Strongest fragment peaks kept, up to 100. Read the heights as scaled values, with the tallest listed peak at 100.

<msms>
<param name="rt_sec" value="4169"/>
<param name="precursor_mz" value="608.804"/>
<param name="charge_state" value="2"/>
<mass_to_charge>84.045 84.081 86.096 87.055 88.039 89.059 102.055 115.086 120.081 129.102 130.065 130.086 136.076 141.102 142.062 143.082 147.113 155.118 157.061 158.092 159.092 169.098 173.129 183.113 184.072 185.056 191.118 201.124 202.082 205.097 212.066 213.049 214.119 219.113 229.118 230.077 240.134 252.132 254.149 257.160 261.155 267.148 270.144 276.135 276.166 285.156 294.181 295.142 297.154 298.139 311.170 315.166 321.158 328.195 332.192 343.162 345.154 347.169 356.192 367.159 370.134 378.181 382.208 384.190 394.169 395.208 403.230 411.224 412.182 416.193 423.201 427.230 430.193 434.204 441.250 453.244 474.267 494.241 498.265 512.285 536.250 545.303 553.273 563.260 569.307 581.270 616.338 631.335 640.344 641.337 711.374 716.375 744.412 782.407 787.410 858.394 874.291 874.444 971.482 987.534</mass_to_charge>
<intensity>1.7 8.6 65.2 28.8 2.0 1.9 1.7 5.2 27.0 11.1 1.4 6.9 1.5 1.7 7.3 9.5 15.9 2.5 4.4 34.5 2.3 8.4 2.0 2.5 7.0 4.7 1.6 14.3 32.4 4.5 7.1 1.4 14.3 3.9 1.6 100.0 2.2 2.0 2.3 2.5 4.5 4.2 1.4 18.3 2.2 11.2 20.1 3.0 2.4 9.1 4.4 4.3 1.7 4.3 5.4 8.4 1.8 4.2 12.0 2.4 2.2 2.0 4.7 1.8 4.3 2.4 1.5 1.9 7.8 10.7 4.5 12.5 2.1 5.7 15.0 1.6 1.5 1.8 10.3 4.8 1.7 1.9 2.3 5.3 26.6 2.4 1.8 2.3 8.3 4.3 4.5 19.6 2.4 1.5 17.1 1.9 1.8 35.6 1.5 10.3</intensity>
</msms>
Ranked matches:
  [Carbamidomethyl]-GDLSAFGAFFK, 55%
  GD[Carbamidomethyl]LSAFGAFFK, 15%
Precursor neutral mass: 1215.593 Da
Annotated peaks (first sequence):
230.077  b2
86.096  immonium L/I
874.444  y8
202.082  a2
87.055  a1
120.081  immonium F
569.307  y5
294.181  y2
716.375  y6
276.135  int. AFG
787.410  y7
147.113  y1
441.250  y3
201.124  int. LS
285.156  y5 2+
129.102  y1-H2O
987.534  y9
84.081  immonium K-NH3
343.162  b3
412.182  b4-H2O
212.066  b2-H2O
130.086  y1-NH3
512.285  y4
423.201  int. FGAF
205.097  int. FG
315.166  a3
347.169  int. AFGA
267.148  int. FF-CO
219.113  int. AF
295.142  int. FF
183.113  int. LS-H2O
430.193  b4
88.039  immonium D
173.129  int. LS-CO
229.118  int. DL
191.118  int. AF-CO

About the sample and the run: Recorded for this sample: organism: Helicobacter pylori. Digested with trypsin.